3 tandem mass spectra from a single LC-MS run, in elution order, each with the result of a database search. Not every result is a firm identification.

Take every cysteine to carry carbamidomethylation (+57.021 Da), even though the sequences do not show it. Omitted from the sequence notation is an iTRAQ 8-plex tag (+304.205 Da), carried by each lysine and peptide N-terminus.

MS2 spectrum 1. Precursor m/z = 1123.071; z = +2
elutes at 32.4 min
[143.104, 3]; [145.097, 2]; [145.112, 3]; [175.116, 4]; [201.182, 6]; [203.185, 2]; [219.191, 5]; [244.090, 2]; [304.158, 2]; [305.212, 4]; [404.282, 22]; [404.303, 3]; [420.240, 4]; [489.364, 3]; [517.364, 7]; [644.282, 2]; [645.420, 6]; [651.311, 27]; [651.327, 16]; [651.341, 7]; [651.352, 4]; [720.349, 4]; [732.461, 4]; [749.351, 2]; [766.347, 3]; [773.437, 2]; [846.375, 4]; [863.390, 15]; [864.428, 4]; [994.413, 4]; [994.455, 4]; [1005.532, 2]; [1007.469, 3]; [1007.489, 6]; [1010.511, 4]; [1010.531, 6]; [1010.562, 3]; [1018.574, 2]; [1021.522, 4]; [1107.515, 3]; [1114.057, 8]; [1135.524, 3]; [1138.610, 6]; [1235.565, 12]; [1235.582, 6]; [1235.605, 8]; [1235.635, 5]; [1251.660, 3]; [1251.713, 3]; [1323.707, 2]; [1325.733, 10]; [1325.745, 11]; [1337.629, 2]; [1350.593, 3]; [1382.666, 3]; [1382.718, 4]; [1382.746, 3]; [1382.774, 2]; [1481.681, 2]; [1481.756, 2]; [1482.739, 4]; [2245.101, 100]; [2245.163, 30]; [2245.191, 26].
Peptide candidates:
#1 VLQSYNGAIMPN[+0.9840]GGQSFR as its M+1 isotope	toss-up, 60%
Identified fragments:
[143.104, 3] ?; [145.097, 2] ?; [145.112, 3] ?; [175.116, 4] y1; [201.182, 6] ?; [203.185, 2] ?; [219.191, 5] ?; [244.090, 2] ?; [304.158, 2] ?; [305.212, 4] whole tag; [404.282, 22] b1; [404.303, 3] ?; [420.240, 4] ?; [489.364, 3] a2; [517.364, 7] b2; [644.282, 2] ?; [645.420, 6] b3; [651.311, 27] ?; [651.327, 16] y6; [651.341, 7] ?; [651.352, 4] ?; [720.349, 4] ?; [732.461, 4] b4; [749.351, 2] ?; [766.347, 3] y7; [773.437, 2] ?; [846.375, 4] y8-NH3; [863.390, 15] y8; [864.428, 4] ?; [994.413, 4] ?; [994.455, 4] y9; [1005.532, 2] ?; [1007.469, 3] ?; [1007.489, 6] ?; [1010.511, 4] ?; [1010.531, 6] ?; [1010.562, 3] ?; [1018.574, 2] ?; [1021.522, 4] ?; [1107.515, 3] y10; [1114.057, 8] precursor-NH3^2+; [1135.524, 3] ?; [1138.610, 6] ?; [1235.565, 12] ?; [1235.582, 6] y12; [1235.605, 8] ?; [1235.635, 5] ?; [1251.660, 3] ?; [1251.713, 3] ?; [1323.707, 2] ?; [1325.733, 10] ?; [1325.745, 11] ?; [1337.629, 2] ?; [1350.593, 3] ?; [1382.666, 3] ?; [1382.718, 4] ?; [1382.746, 3] ?; [1382.774, 2] ?; [1481.681, 2] ?; [1481.756, 2] ?; [1482.739, 4] ?; [2245.101, 100] ?; [2245.163, 30] ?; [2245.191, 26] ?.

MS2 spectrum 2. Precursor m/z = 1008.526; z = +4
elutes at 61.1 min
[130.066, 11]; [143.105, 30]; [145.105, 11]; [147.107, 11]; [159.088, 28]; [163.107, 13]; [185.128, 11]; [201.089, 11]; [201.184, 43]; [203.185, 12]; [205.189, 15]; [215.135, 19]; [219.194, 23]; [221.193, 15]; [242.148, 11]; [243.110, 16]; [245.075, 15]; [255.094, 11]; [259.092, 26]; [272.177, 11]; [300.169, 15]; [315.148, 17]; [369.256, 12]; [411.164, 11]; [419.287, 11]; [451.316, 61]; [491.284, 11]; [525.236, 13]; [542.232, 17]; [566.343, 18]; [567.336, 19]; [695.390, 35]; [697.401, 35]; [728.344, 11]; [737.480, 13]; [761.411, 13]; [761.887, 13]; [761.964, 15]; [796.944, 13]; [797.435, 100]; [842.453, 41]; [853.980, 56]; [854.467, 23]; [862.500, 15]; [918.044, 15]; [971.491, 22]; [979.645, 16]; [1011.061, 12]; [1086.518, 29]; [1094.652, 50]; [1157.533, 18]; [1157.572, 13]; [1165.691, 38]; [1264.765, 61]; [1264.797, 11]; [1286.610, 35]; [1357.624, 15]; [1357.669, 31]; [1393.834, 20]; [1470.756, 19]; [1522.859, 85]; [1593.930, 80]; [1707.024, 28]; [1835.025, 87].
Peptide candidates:
#1 KIDDAIEQAIQWLDANQLAEADEFEDK	near certain, 99%
Molecular formula: C157[13C]21H280N43[15N]3O59 | Protein match: Heat shock cognate 70 kDa protein (Ahy_A04g017187, A0A445DA98)
Identified fragments:
[130.066, 11] ?; [143.105, 30] ?; [145.105, 11] ?; [147.107, 11] ?; [159.088, 28] Imm-W; [163.107, 13] ?; [185.128, 11] ?; [201.089, 11] ?; [201.184, 43] ?; [203.185, 12] ?; [205.189, 15] ?; [215.135, 19] ?; [219.194, 23] ?; [221.193, 15] ?; [242.148, 11] ?; [243.110, 16] ?; [245.075, 15] ?; [255.094, 11] ?; [259.092, 26] ?; [272.177, 11] ?; [300.169, 15] ?; [315.148, 17] ?; [369.256, 12] b1^2+; [411.164, 11] ?; [419.287, 11] ?; [451.316, 61] y1; [491.284, 11] ?; [525.236, 13] ?; [542.232, 17] ?; [566.343, 18] y2; [567.336, 19] b5-H2O^2+; [695.390, 35] y3; [697.401, 35] b7^2+; [728.344, 11] ?; [737.480, 13] ?; [761.411, 13] ?; [761.887, 13] ?; [761.964, 15] ?; [796.944, 13] b9^2+; [797.435, 100] ?; [842.453, 41] y4; [853.980, 56] ?; [854.467, 23] ?; [862.500, 15] ?; [918.044, 15] ?; [971.491, 22] y5; [979.645, 16] ?; [1011.061, 12] ?; [1086.518, 29] y6; [1094.652, 50] ?; [1157.533, 18] ?; [1157.572, 13] y7; [1165.691, 38] ?; [1264.765, 61] b6; [1264.797, 11] ?; [1286.610, 35] y8; [1357.624, 15] y9; [1357.669, 31] ?; [1393.834, 20] b7; [1470.756, 19] y10; [1522.859, 85] ?; [1593.930, 80] ?; [1707.024, 28] ?; [1835.025, 87] ?.

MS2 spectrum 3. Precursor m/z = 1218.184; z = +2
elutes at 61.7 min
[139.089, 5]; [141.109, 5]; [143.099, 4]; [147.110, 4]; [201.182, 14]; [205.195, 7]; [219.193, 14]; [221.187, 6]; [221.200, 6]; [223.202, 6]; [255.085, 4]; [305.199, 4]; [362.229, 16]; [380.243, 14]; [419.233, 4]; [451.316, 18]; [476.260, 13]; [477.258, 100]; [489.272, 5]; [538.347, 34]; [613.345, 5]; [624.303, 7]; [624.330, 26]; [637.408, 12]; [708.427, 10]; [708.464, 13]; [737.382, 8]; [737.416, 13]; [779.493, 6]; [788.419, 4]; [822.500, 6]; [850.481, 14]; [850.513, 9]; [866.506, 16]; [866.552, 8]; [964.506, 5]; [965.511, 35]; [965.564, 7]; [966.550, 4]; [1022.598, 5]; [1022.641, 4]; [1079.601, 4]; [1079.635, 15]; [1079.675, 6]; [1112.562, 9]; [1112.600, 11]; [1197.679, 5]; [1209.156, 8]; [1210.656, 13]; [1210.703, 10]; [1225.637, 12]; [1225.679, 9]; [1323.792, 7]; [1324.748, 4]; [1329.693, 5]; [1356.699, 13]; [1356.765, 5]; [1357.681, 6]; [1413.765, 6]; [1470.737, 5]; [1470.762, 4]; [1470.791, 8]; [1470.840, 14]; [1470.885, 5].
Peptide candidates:
#1 GN[+0.9840]FLIDFLMGGVSAAVSK	very likely, 90%
Molecular formula: C97[13C]14H179N25[15N]2O31S
Identified fragments:
[139.089, 5] ?; [141.109, 5] ?; [143.099, 4] ?; [147.110, 4] ?; [201.182, 14] ?; [205.195, 7] ?; [219.193, 14] ?; [221.187, 6] ?; [221.200, 6] ?; [223.202, 6] ?; [255.085, 4] ?; [305.199, 4] ?; [362.229, 16] b1; [380.243, 14] ?; [419.233, 4] ?; [451.316, 18] y1; [476.260, 13] ?; [477.258, 100] b2; [489.272, 5] int(N[+0.9840]FLI); [538.347, 34] y2; [613.345, 5] ?; [624.303, 7] ?; [624.330, 26] b3; [637.408, 12] y3; [708.427, 10] ?; [708.464, 13] y4; [737.382, 8] ?; [737.416, 13] b4; [779.493, 6] y5; [788.419, 4] ?; [822.500, 6] a5; [850.481, 14] ?; [850.513, 9] b5; [866.506, 16] ?; [866.552, 8] ?; [964.506, 5] ?; [965.511, 35] b6; [965.564, 7] ?; [966.550, 4] ?; [1022.598, 5] y8; [1022.641, 4] ?; [1079.601, 4] ?; [1079.635, 15] y9; [1079.675, 6] ?; [1112.562, 9] ?; [1112.600, 11] b7; [1197.679, 5] a8; [1209.156, 8] precursor-H2O^2+; [1210.656, 13] y10; [1210.703, 10] ?; [1225.637, 12] ?; [1225.679, 9] b8; [1323.792, 7] ?; [1324.748, 4] ?; [1329.693, 5] ?; [1356.699, 13] b9; [1356.765, 5] ?; [1357.681, 6] ?; [1413.765, 6] b10; [1470.737, 5] ?; [1470.762, 4] b11; [1470.791, 8] ?; [1470.840, 14] y12; [1470.885, 5] ?.

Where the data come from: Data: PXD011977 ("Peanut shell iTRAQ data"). The sample is from Arachis hypogaea. Sample conditions: run type: fraction series; material: shell; extract: high-pH reversed-phase peptide fraction; itraq channels: mixed treatment conditions. Digested with trypsin. Tandem mass spectra were obtained on TripleTOF 5600.